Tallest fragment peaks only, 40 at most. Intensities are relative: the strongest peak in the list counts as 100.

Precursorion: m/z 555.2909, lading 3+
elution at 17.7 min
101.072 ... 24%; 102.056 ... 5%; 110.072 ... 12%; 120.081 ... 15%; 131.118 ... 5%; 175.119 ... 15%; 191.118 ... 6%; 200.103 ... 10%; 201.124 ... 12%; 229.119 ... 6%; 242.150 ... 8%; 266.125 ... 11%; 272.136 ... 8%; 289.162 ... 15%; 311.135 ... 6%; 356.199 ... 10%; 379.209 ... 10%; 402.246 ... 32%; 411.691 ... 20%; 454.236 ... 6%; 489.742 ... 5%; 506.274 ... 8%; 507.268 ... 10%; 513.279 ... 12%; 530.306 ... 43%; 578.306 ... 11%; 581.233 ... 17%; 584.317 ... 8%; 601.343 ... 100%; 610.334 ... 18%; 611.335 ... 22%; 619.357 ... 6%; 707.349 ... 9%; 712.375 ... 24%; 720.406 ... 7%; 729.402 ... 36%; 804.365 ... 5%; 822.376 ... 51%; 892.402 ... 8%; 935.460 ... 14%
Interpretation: LQHQAEDLQAQLNR
Confidence in the match: confident
Modified residues: none
Share of listed intensity explained: 78%
Source protein: UPF0422 protein lpg2959 (lpg2959, Q5ZRC3)
Protein positions: 32-45
Measured neutral mass: 1662.851 Da
Stretches of unproven order: L1-Q2
Peak labels: Q immonium 101.072; E immonium 102.056; H immonium 110.072; y1 175.119; internal-QA 200.103; internal-DL-CO 201.124; internal-DL 229.119; b2 242.150; internal-QH 266.125; y2-NH3 272.136; y2 289.162; b3 379.209; y3 402.246; b7^2 411.691; b4 507.268; y4-NH3 513.279; y4 530.306; b5 578.306; y5-NH3 584.317; y5 601.343; b6 707.349; y6-NH3 712.375; y6 729.402; b7-H2O 804.365; b7 822.376; b8 935.460

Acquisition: Species sampled: Legionella pneumophila. Protein digestion was performed with trypsin. Spectra from Q Exactive, fragmentation method HCD.